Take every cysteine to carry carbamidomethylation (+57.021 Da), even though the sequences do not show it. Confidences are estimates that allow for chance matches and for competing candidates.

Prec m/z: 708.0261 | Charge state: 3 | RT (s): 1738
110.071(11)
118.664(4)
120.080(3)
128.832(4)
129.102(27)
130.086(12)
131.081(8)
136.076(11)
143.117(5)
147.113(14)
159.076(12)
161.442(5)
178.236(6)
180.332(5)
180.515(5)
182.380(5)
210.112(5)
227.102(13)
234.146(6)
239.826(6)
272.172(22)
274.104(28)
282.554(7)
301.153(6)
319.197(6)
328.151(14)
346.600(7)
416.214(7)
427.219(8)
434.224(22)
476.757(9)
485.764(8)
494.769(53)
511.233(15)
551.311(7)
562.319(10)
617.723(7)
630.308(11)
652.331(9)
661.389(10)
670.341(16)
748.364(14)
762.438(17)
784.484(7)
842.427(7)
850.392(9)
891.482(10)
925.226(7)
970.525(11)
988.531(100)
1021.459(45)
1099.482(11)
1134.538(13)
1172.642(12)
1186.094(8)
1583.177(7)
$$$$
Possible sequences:
1. TGDLKDGYNGLPETVKN(deam)ATK (98%)
Explained intensity: 72% | Cleavages seen: 13 of 19 | Source protein: Uncharacterized protein (CUB97_08005, A0A2D3M5J7) | Precursor neutral mass: 2121.056 Da | Order not fixed by the main ion series: T1-G2, L4-D6, G7-Y8, N9-G10, A18-T19
Ion assignments: 988.53 y9, 494.77 y9++, 1021.46 b10, 274.10 b3, 129.10 y1-H2O, 434.22 y4, 762.44 y7, 670.34 int(PETVKN(deam)), 511.23 b10++, 147.11 y1, 328.15 int(PET), 227.10 int(PE), 1134.54 b11, 130.09 y1-NH3, 159.08 b2, 136.08 imm Y, 970.53 y9-H2O, 630.31 b6, 661.39 y6, 562.32 y5, 891.48 y8, 850.39 b8, 131.08 a2, 485.76 y9-H2O++, 427.22 int(PETV), 551.31 y10++, 416.21 y4-H2O, 319.20 y3, 301.15 int(KDG)

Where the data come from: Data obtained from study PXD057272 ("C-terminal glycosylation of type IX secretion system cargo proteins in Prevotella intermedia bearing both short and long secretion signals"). Sampled organism(s): Prevotella intermedia ATCC 25611 = DSM 20706. Enzyme used for proteolysis: trypsin. MS/MS acquired on Orbitrap Fusion Lumos.